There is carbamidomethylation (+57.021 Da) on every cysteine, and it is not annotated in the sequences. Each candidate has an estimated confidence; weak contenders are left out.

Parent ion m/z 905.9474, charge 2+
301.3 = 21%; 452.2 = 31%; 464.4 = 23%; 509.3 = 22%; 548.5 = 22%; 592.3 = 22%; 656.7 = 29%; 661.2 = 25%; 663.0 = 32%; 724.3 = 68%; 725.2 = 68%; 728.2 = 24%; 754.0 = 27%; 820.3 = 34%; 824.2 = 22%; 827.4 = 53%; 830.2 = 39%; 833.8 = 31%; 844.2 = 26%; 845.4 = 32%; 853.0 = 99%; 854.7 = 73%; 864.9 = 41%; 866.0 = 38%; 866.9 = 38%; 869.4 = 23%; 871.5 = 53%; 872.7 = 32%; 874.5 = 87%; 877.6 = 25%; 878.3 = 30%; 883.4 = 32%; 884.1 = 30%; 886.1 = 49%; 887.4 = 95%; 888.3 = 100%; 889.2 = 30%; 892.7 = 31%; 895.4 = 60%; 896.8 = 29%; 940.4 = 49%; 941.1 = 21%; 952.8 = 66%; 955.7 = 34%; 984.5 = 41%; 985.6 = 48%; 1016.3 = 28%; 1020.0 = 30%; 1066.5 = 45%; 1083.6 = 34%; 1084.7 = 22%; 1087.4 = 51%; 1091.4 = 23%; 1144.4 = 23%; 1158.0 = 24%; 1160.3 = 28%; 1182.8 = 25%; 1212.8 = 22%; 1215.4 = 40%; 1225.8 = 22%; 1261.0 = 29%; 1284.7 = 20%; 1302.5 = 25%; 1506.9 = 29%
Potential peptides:
  [Acetyl]-ADDAVDVVIFGASGFTGK (prob. 0.99)
Mods: acetylation on the N-terminus
Elemental formula: C81H123N19O28
Precursor error: +1.0 ppm
Intensity explained: 25%
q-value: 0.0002
Protein match: Saccharopine dehydrogenase NADP binding domain-containing protein (KP509_19G051700, A0A8T2SK55)
Position in protein: 2-19
Species: Ceratopteris richardii
Stretches of unproven order: A1-V7, T16-K18
Peak assignments: 452.2 (y4), 509.3 (y5), 724.3 (y8), 728.2 (b7), 827.4 (b8), 871.5 (y9), 896.8 (p-H2O^2), 940.4 (b9), 984.5 (y10), 1083.6 (y11), 1084.7 (y11+i), 1087.4 (b10), 1144.4 (b11), 1215.4 (b12), 1284.7 (b13-H2O), 1302.5 (b13), 1506.9 (b15)

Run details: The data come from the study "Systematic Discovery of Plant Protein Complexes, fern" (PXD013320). The origin of the sample is Ceratopteris richardii. The sample: run type: fraction series; material: frond extract; extract: native extract, size exclusion chromatography. Digestion was done with trypsin. Tandem mass spectra were obtained on Orbitrap Fusion. MS2 resolution: low (0.5 m/z tolerance).